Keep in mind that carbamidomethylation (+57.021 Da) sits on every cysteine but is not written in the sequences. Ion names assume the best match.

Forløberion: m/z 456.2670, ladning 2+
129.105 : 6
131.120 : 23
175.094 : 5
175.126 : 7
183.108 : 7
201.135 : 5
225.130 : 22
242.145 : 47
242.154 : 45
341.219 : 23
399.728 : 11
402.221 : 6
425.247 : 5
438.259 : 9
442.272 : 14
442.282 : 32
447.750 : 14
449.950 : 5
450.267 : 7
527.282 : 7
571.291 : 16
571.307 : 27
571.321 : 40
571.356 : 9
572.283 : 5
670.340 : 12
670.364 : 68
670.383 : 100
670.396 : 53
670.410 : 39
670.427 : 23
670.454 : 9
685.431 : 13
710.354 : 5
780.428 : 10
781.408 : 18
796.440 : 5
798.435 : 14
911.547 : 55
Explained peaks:
- y4+, 442.282
- y5+ +E, 571.321
- y6+ +V, 670.383
- y7+ +Q, 798.435
- y7++, 399.728
- b2+ +LQ, 242.154
- b3+ +V, 341.219
- b5+ +EG, 527.282
- y4-NH3+, 425.247
- y7-H2O+, 780.428
- y7-NH3+, 781.408
- prec-NH3++, 447.750
Peptide call: LQVEGPLR
Reliability: high
Not ruled out: none found
Molecular formula: C40H70N12O12
Monoisotopic mass: 910.5236 Da
Precursor mass error: -4.6 ppm
Intensity explained: 39%
Cleavages seen: 5 of 7
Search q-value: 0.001
From protein: Proteasome subunit alpha type (T265_09064, A0A074Z6W2)
Position in protein: 55-62
Organism: Opisthorchis viverrini
Precursor neutral mass: 910.519 Da

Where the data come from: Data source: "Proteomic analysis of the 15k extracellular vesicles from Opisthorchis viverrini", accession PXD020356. The sample material stems from Opisthorchis viverrini. The study characterises the proteome of the larger extracellular vesicles (microvesicles pelleting at 15,000 g) released by the liver fluke Opisthorchis viverrini. Vesicles were split into surface-exposed peptides, luminal cargo and membrane-associated proteins, and each fraction was analysed by LC-MS/MS. Sample details: material: extracellular vesicles pelleting at 15,000 g (microvesicles); extract: EV cargo (luminal) proteins. Protease: trypsin. The mass spectrometer was TripleTOF 6600.